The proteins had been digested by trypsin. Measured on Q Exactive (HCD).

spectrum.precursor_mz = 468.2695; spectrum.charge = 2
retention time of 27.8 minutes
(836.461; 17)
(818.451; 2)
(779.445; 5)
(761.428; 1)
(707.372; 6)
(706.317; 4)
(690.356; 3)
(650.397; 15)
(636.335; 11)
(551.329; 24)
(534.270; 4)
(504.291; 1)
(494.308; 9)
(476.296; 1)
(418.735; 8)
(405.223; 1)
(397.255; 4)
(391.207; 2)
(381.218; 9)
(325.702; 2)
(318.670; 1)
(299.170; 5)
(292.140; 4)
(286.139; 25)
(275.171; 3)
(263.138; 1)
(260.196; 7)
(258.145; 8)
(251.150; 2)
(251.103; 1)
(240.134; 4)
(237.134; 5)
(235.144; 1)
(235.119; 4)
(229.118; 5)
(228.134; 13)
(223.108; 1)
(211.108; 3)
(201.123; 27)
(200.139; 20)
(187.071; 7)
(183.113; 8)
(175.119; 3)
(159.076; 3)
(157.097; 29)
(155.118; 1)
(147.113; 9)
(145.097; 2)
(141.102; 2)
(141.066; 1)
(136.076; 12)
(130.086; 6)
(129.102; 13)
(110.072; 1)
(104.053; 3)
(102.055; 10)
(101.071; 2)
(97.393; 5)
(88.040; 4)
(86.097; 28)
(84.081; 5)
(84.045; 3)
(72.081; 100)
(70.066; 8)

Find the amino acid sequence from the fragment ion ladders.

At charge 2+, a precursor m/z of 468.2695 gives a neutral mass of 934.524 Da.

y series, C-terminal residue first, counted from water plus a proton (19.018):
y1 147.113: +128.095 = K
y2 260.196: +113.083 = L/I
y3 397.255: +137.059 = H
y4 494.308: +97.053 = P
y5 551.329: +57.021 = G
y6 650.397: +99.068 = V
y7 779.445: +129.048 = E
y8 836.461: +57.016 = G
How far from the last y ion to MH+? 99.07 = V

Take a proton (1.007) as the start and read the b series from the N-terminus:
b 157.097: +156.090 = a gap that may be R, or G + V (this step gives no order)
b 286.139: +129.042 = E

The peptide matched here is VGEVGPHLK; its mass is calculated as 934.524 Da. The steps do not tell L from I, so the letters chosen there are not shown by the ladders.

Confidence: near certain, 99%
Marked peaks: 70.066 = P immonium; 72.081 = V immonium; 84.045 = E-H2O immonium; 84.081 = K-NH3 immonium; 86.097 = L/I immonium; 102.055 = E immonium; 110.072 = H immonium; 129.102 = a2; 130.086 = y1-NH3; 147.113 = y1; 157.097 = b2; 159.076 = int(GE-CO); 187.071 = int(GE); 201.123 = int(EV-CO); 211.108 = int(EV-H2O); 229.118 = int(EV); 235.119 = int(PH); 251.150 = int(HL); 258.145 = a3; 260.196 = y2; 286.139 = b3; 292.140 = int(GPH); 325.702 = y6²⁺; 381.218 = y7-H2O²⁺; 391.207 = int(VGPH); 397.255 = y3; 405.223 = int(GPHL); 418.735 = y8²⁺; 476.296 = y4-H2O; 494.308 = y4; 551.329 = y5; 650.397 = y6; 761.428 = y7-H2O; 779.445 = y7; 818.451 = y8-H2O; 836.461 = y8